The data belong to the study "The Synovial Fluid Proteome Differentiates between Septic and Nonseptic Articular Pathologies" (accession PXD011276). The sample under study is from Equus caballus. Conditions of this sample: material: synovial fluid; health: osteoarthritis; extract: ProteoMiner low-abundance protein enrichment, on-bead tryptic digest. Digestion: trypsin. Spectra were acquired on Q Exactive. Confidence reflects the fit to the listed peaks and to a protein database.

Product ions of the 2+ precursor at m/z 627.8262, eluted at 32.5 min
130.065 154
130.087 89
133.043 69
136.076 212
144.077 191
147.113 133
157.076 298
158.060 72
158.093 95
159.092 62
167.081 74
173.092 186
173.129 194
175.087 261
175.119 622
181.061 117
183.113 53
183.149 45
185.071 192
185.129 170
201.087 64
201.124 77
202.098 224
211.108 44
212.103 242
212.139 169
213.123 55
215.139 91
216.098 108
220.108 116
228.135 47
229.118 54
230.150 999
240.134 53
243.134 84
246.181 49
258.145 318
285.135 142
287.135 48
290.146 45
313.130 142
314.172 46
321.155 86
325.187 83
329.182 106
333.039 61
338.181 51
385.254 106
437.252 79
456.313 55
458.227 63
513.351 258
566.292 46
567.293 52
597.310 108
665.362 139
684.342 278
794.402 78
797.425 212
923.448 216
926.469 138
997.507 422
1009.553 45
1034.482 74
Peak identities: 175.119 is y1; 290.146 is y2; 597.310 is y5; 684.342 is y6; 797.425 is y7; 926.469 is y8; 997.507 is y9; 258.145 is b2; 329.182 is b3; 458.227 is b4; 158.093 is y1-NH3; 240.134 is b2-H2O; 230.150 is a2; 314.172 is internal-LAE
Best match: [Carbamidomethyl]-SLAELSGHLDR [0.70]
Observed mass: 1253.638 Da